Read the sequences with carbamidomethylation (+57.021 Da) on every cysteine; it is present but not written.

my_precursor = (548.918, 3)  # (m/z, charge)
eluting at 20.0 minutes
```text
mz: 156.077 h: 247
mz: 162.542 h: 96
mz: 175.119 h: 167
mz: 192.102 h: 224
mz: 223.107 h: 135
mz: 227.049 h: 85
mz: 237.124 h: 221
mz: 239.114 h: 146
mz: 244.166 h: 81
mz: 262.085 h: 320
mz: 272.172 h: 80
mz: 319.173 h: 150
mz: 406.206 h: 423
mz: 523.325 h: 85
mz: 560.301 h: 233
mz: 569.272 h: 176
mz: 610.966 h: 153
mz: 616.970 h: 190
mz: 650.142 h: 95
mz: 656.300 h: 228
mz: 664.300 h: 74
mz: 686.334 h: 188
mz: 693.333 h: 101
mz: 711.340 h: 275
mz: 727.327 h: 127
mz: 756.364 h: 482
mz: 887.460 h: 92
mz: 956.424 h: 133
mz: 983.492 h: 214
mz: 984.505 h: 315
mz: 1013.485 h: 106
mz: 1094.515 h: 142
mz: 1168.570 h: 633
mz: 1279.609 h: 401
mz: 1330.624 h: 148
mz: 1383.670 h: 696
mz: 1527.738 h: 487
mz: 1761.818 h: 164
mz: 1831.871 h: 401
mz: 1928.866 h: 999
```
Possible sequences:
1. TCSQGQNLSLREDH (0.90)
PTMs: only the fixed ones; Formula: C64H105N23O26S; Explained intensity: 32%; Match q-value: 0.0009; Neutral mass: 1643.732 Da
Fragment ions: y1 at 156.077, b2 at 262.085, y6 at 756.364, y8 at 983.492, y9-NH3 at 1094.515, y10 at 1168.570, y11-NH3 at 1279.609, y12 at 1383.670

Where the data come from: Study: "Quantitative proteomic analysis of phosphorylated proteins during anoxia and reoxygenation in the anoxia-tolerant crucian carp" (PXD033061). The biological source of the sample is Carassius carassius. The sample: material: brain; extract: phosphopeptides (TiO2 enrichment). Proteins were proteolysed with trypsin. Spectrometer: Q Exactive.